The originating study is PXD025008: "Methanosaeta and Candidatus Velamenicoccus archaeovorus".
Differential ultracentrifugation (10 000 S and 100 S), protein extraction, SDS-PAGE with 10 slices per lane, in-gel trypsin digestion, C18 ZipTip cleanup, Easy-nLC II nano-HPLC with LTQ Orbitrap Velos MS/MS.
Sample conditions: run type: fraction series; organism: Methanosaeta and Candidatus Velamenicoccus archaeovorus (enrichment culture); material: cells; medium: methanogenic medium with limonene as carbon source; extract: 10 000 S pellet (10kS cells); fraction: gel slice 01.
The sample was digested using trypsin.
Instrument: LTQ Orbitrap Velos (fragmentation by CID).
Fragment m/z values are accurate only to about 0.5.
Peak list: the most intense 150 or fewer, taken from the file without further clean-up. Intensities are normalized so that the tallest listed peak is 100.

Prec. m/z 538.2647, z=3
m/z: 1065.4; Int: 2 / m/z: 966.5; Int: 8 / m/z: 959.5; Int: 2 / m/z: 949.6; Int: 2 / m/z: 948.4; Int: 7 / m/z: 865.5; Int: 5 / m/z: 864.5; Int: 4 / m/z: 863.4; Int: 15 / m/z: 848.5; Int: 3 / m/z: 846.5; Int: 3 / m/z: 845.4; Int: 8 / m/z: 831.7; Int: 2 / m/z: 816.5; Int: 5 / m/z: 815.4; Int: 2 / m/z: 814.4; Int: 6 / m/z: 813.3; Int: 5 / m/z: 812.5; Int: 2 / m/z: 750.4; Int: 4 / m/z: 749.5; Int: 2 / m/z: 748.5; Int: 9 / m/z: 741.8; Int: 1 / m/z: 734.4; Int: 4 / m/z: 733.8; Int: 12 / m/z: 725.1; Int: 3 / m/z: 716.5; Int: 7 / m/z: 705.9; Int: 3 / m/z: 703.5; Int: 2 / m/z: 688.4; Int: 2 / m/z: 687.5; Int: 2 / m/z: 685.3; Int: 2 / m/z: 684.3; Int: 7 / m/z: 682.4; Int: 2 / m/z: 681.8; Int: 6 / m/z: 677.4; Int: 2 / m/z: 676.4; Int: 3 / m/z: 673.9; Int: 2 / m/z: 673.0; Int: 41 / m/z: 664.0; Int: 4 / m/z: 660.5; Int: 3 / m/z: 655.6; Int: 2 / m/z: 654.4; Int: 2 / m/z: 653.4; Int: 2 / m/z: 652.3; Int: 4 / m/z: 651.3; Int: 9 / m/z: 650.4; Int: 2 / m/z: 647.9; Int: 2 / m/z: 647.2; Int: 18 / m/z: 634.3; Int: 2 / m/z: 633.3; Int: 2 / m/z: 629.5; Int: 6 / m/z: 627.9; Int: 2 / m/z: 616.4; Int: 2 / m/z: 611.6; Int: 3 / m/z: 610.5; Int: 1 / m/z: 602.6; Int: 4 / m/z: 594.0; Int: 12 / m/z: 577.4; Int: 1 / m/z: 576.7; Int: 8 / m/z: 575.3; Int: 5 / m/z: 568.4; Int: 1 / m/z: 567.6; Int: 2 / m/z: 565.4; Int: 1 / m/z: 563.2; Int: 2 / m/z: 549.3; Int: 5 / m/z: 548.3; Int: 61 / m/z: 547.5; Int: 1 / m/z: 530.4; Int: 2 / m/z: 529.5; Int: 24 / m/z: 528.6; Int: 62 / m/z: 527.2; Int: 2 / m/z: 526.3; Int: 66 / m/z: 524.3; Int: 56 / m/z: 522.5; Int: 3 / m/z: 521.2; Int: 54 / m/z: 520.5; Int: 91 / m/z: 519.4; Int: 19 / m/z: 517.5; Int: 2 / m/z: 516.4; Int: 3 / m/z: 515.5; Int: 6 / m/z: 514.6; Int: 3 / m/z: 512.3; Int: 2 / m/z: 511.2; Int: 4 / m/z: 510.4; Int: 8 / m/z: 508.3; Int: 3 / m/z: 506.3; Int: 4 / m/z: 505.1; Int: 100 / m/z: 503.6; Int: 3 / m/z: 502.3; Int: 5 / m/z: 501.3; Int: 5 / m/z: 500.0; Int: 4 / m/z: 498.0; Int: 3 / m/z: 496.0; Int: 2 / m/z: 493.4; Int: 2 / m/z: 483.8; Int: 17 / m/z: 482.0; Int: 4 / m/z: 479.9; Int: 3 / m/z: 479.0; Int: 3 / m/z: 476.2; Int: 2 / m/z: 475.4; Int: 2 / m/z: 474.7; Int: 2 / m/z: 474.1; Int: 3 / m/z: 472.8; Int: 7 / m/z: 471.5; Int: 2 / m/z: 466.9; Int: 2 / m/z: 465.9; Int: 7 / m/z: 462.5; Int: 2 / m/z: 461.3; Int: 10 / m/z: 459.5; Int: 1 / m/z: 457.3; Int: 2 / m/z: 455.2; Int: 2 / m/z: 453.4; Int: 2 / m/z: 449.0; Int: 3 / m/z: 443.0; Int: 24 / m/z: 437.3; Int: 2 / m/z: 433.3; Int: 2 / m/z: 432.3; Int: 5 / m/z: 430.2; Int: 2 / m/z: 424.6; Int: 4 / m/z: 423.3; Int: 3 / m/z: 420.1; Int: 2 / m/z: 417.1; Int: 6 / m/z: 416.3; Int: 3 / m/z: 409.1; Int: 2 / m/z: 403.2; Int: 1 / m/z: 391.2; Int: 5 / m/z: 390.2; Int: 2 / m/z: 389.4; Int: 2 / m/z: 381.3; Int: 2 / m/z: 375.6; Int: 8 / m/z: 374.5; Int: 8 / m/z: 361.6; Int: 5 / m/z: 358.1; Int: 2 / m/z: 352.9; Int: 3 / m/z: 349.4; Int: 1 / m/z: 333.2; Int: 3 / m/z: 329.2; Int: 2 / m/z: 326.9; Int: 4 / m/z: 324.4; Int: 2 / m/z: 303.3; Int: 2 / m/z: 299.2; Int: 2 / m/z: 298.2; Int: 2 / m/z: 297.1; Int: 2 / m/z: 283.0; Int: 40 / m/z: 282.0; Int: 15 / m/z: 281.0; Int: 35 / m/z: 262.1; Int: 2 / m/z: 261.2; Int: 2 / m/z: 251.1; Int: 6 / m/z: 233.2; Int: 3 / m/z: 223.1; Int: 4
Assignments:
m/z 303.3: y3
m/z 461.3: y5
m/z 548.3: y6
m/z 748.5: y8
m/z 863.4: y9
m/z 251.1: b2
m/z 409.1: b4
m/z 651.3: b7
m/z 750.4: b8
m/z 865.5: b9
m/z 966.5: b10
m/z 483.8: b10(2+)
m/z 576.7: b12(2+)
m/z 733.8: b16(2+)
m/z 845.4: y9-18
m/z 594.0: y13-18(2+)
m/z 673.0: y15-18(2+)
m/z 391.2: b4-18
m/z 633.3: b7-18
m/z 524.3: b11-18(2+)
m/z 374.5: y4 or y8(2+)
m/z 462.5: y5 isotope
m/z 549.3: y6 isotope
m/z 652.3: b7 isotope
m/z 749.5: y8 isotope
m/z 846.5: y9-18 isotope
m/z 864.5: y9 isotope
Call: YSSAGANVDTVSSAGVK - 99%
Mods: none; Error: -1.1 ppm; Matched intensity: 27%; Residues the ladder does not order: Y1-S2, S3-A4, G5-N7, S13-A14, G15-V16